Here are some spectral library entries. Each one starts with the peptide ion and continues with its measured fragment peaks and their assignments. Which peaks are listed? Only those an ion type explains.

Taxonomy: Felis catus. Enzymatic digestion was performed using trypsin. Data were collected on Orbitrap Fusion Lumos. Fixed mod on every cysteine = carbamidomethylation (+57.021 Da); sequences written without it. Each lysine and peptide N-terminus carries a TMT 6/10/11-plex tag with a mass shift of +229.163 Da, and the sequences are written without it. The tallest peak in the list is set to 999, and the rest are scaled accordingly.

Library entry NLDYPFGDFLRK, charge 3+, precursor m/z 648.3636
120.081 Th, 355 (Imm-F)
136.076 Th, 253 (Imm-Y)
230.170 Th, 661 (cleaved tag)
316.218 Th, 60 (a1)
344.214 Th, 228 (b1)
376.276 Th, 382 (y1)
396.769 Th, 654 (y4^2)
417.178 Th, 71 (PFGD internal)
429.303 Th, 75 (a2)
457.297 Th, 111 (b2)
515.352 Th, 64 (y2-NH3)
572.324 Th, 999 (b3)
596.341 Th, 79 (y8-NH3^2)
604.854 Th, 207 (y8^2)
628.434 Th, 67 (y3-NH3)
642.361 Th, 116 (precursor-H2O^3)
642.691 Th, 159 (precursor-NH3^3)
686.385 Th, 735 (y9^2)
707.394 Th, 107 (a4)
735.389 Th, 437 (b4)
743.898 Th, 99 (y10^2)
792.527 Th, 101 (y4)
800.441 Th, 158 (y11^2)
947.546 Th, 103 (y6-NH3)
1111.650 Th, 76 (y7)
1151.555 Th, 218 (b8)
1208.696 Th, 143 (y8)
Conf.: 99%